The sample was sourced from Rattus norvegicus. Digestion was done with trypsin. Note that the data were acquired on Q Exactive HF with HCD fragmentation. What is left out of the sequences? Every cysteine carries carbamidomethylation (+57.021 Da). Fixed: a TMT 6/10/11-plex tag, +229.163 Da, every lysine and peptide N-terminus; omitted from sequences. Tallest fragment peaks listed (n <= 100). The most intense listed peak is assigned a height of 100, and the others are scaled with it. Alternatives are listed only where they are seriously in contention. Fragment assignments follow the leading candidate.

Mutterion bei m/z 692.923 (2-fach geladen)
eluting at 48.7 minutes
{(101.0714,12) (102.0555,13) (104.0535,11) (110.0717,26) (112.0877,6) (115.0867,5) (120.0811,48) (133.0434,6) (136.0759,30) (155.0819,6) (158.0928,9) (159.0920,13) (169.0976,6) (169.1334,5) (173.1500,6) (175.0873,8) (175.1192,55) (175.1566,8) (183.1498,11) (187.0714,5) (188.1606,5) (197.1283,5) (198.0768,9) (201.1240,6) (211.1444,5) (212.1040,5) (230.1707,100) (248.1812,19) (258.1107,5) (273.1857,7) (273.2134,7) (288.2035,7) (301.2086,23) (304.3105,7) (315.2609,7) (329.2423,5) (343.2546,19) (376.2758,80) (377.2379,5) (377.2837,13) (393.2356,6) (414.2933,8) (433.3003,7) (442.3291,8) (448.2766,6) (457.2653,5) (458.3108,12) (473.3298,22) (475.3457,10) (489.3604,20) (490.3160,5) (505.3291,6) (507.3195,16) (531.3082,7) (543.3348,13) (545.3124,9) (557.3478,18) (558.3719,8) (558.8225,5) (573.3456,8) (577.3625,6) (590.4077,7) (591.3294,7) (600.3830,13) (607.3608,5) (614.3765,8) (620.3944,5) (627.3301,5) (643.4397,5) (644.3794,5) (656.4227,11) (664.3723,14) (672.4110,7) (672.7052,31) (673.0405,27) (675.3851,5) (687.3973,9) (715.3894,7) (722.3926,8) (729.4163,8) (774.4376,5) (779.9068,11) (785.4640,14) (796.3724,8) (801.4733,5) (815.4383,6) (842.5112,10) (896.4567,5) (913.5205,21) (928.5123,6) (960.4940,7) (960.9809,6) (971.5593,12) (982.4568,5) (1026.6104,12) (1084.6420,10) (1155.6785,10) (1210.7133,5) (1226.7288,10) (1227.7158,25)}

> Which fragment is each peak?
* 175.1192 = y1
* 600.3830 = y5
* 842.5112 = y7
* 971.5593 = y8
* 1084.6420 = y9
* 301.2086 = b1
* 414.2933 = b2
* 543.3348 = b3
* 656.4227 = b4
* 785.4640 = b5
* 913.5205 = b6
* 1026.6104 = b7
* 1210.7133 = b9
* 158.0928 = y1-NH3
* 273.2134 = a1
* 101.0714 = imm Q
* 102.0555 = imm E
* 112.0877 = imm R-NH3
* 230.1707 = tag ion

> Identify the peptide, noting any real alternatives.
AIEIEQLLAR (99%)

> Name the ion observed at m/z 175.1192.
The ion y1 accounts for m/z 175.1192: the last residue (R), charge 1+.

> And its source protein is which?
Golgi SNAP receptor complex member 1 (Gosr1, Q62931), residues 71 to 80.

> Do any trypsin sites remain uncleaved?
None present.